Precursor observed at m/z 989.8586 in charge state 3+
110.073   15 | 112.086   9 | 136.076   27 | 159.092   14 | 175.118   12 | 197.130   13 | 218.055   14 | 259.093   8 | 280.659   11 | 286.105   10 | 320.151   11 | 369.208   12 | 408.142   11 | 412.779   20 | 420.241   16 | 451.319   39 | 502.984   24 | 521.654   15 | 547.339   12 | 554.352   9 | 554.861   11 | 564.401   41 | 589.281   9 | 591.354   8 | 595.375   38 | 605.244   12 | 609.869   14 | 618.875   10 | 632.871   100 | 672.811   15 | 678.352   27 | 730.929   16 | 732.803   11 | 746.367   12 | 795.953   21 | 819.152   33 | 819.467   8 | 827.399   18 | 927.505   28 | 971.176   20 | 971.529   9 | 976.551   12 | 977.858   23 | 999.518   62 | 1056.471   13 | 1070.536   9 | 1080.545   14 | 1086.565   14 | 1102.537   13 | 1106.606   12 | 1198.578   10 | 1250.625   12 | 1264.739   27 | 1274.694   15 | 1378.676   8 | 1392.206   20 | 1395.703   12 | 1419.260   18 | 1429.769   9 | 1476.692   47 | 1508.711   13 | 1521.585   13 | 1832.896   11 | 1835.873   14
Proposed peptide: [TMTpro]-DK[TMTpro]PSVEPVEEYDYEDLK[TMTpro], probability 0.99
Calculated monoisotopic mass: 2966.5582 Da; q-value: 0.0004; From protein: HBS1-like protein (HBS1L, Q9Y450); Residues: 46-62; Organism: Homo sapiens; Neutral mass: 2966.554 Da; Order not shown by the fragments: K2-V5, P7-V8, E10-Y11, E14-D15
Fragment assignments: 136.076 [immonium Y] | 408.142 [internal EYD] | 420.241 [b1+] | 451.319 [y1+] | 564.401 [y2+] | 632.871 [b6++] | 730.929 [b8++] | 971.529 [y5+] | 1080.545 [b13++] | 1086.565 [y6+] | 1250.625 [b16-NH3++] | 1264.739 [b6+] | 1274.694 [y16++] | 1378.676 [y8+] | 1832.896 [y12+]

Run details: organism=Homo sapiens. Proteolysis was carried out with trypsin. Fragmentation: HCD; instrument: Orbitrap Astral.